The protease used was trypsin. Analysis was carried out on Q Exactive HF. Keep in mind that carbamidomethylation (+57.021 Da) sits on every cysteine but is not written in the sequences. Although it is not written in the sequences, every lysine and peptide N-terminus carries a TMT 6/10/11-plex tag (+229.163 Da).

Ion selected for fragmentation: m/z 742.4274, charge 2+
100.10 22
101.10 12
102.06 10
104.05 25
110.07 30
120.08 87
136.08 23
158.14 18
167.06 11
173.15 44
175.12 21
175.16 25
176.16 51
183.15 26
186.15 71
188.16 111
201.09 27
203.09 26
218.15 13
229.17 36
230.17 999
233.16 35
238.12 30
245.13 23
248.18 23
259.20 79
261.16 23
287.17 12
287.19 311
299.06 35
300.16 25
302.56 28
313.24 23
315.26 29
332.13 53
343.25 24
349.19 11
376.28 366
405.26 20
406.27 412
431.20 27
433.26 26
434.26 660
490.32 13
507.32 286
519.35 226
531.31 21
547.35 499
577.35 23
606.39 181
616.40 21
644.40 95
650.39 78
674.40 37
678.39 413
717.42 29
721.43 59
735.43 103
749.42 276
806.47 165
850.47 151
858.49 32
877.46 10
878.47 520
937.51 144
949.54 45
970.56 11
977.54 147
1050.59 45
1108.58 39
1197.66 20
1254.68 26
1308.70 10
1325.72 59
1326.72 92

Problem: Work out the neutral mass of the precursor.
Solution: Applying (m/z − 1.00728) × 2 yields 1482.840 Da.

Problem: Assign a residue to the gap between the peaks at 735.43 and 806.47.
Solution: The step is 71.04; alanine (A) has residue mass 71.04 and matches it.

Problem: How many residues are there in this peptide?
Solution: Residue count: 9.

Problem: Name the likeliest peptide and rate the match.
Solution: GFIMAEVMK
Chance of being right: 99%

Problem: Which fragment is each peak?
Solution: E immonium 102.06; M immonium 104.05; F immonium 120.08; int(AE) 201.09; int(MA) 203.09; cleaved tag 230.17; int(FI-CO) 233.16; int(IM) 245.13; a1 259.20; int(FI) 261.16; b1 287.19; int(AEV) 300.16; int(MAE) 332.13; y1 376.28; a2 406.27; int(MAEV) 431.20; b2 434.26; y2 507.32; a3 519.35; b3 547.35; y3 606.39; a4 650.39; b4 678.39; y4-H2O 717.42; a5 721.43; y4 735.43; b5 749.42; y5 806.47; a6 850.47; b6 878.47; y6 937.51; a7 949.54; b7 977.54; y7 1050.59; b8 1108.58; y8 1197.66

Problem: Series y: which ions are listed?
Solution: y1, y2, y3, y4, y5, y6, y7 and y8.

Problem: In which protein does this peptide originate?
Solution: Obg-like ATPase 1 (Ola1, Q9CZ30), residues 341 to 349; it is shared, with other genes numbering 1.

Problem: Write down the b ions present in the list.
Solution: b1, b2, b3, b4, b5, b6, b7 and b8.

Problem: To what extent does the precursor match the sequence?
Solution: Referenced to the computed m/z of 742.4245, the error is +3.9 ppm.